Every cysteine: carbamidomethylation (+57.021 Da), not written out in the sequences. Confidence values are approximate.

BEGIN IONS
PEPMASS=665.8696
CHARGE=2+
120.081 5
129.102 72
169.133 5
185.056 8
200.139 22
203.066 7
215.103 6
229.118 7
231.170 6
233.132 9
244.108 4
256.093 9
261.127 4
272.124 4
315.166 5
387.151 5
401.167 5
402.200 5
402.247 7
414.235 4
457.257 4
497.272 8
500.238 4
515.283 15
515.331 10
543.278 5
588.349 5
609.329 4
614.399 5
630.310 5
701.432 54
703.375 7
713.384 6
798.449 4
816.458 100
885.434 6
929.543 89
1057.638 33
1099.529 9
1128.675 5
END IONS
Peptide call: DSAKIDSVIRNL, confident
Modifications: none; Monoisotopic mass: 1329.7252 Da; Error: -0.4 ppm; Cleavages seen: 8 of 11; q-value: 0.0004; Source protein: Small-subunit processome Utp12 domain-containing protein (CELE_T10B5.3, O76407); Order not fixed by the main ion series: D1-S2, R10-L12
What each peak is: 402.247 y3, 515.331 y4, 614.399 y5, 701.432 y6, 816.458 y7, 929.543 y8, 1057.638 y9, 1128.675 y10, 203.066 b2, 402.200 b4, 515.283 b5, 630.310 b6, 229.118 y2-NH3, 798.449 y7-H2O, 185.056 b2-H2O, 256.093 b3-H2O, 497.272 b5-H2O, 200.139 internal AK

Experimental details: organism=Caenorhabditis elegans. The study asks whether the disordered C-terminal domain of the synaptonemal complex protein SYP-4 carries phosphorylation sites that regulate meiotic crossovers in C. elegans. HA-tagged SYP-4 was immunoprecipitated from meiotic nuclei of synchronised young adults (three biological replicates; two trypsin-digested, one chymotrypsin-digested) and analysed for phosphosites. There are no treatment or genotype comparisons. Sample details: strain: syp-4::ha(ie29); gfp::cosa-1(meIs8); genotype: HA-tagged SYP-4, GFP-tagged COSA-1; material: meiotic nuclei from germline; time: young adult (48 hours after L1); medium: peptone-enriched nematode growth medium with E. coli OP50; treatment: bait: anti-HA antibody (SYP-4::HA); extract: anti-HA immunoprecipitation, in-gel digestion. The protease here was chymotrypsin.